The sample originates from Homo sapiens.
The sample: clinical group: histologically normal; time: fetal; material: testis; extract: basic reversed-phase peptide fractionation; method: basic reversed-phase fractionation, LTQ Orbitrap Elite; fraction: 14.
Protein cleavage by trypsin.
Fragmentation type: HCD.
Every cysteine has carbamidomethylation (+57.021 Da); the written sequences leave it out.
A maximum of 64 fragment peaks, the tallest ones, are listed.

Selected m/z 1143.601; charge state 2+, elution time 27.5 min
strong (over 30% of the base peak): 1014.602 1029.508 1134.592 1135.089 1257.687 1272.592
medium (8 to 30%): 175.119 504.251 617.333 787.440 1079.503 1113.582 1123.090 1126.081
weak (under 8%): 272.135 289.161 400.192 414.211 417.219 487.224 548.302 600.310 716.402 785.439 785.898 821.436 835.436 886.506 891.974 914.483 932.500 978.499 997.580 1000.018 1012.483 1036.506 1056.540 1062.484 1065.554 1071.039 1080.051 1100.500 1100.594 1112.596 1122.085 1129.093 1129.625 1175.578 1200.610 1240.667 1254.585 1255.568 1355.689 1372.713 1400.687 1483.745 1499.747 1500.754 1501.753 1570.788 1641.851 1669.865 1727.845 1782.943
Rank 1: KWQVSREDQDKVAVLSQNR (99%)
Chemical formula: C97H160N32O32; Monoisotopic mass: 2285.1876 Da; Cleavages seen: 13 of 18; Protein's organism: Homo sapiens
Peaks accounted for: y1 (175.119); y2-NH3 (272.135); y2 (289.161); y3-NH3 (400.192); int WQV (414.211); y3 (417.219); y4-NH3 (487.224); y4 (504.251); y5-NH3 (600.310); y5 (617.333); y6 (716.402); b6 (785.439); b13 2+ (785.898); y7 (787.440); b14 2+ (835.436); y8 (886.506); b15 2+ (891.974); b7 (914.483); y9-NH3 (997.580); b8-NH3 (1012.483); y9 (1014.602); b8 (1029.508); b18 2+ (1056.540); y18-NH3 2+ (1071.039); y10-NH3 (1112.596); y10 (1129.625); precursor-H2O 2+ (1134.592); precursor-NH3 2+ (1135.089); y11-NH3 (1240.667); b10-H2O (1254.585); b10-NH3 (1255.568); y11 (1257.687); b10 (1272.592); y12-NH3 (1355.689); y12 (1372.713); b11 (1400.687); y13-H2O (1483.745); b12 (1499.747); b12 iso1 (1500.754); y13 (1501.753); b13 (1570.788); b14 (1669.865); b15 (1782.943)